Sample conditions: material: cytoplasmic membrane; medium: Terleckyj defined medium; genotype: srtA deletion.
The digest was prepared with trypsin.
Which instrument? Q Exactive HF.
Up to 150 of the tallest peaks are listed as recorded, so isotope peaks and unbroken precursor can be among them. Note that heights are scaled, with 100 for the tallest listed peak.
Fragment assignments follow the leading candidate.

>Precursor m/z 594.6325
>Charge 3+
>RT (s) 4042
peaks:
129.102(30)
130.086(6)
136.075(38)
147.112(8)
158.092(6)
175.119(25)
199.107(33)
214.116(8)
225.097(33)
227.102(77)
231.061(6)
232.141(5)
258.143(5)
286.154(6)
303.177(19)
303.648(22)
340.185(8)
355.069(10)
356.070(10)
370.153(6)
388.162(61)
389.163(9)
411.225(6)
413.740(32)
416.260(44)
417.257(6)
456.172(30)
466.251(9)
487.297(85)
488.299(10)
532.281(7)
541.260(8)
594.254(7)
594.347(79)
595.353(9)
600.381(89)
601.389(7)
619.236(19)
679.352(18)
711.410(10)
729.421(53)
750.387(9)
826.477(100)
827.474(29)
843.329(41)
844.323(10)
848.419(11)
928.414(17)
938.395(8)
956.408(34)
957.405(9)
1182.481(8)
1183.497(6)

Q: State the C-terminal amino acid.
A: It is arginine (R).

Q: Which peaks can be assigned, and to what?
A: 175.12 y1 +R; 232.14 y2 +G; 303.18 y3 +A; 416.26 y4 +L; 487.30 y5 +A; 600.38 y6 +I; 729.42 y7 +E; 826.48 y8 +P; 413.74 y8++; 225.10 b2 +SH; 388.16 b3 +Y; 843.33 b7; 956.41 b8 +L; 158.09 y1-NH3; 286.15 y3-NH3; 711.41 y7-H2O; 370.15 b3-H2O; 938.40 b8-H2O; 928.41 a8; 199.11 internal PE-CO; 227.10 internal PE; 231.06 internal DD; 340.19 internal LPE; 411.23 internal PEIA; 456.17 internal PQDD; 136.08 imm. Y; 389.16 b3 M+1; 488.30 y5 M+1; 601.39 y6 M+1; 827.47 y8 M+1; 957.41 b8 M+1

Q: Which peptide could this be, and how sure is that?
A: SHYPQDDLPEIALAGR
Match probability: 99%
Runners-up: none in contention

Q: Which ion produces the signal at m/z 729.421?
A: The peak at m/z 729.421 comes from y7, that is, the last 7 residues (EIALAGR), charge 1+.

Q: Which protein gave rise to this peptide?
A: Probable GTP-binding protein EngB (engB, Q8DUH9), residues 20 to 35.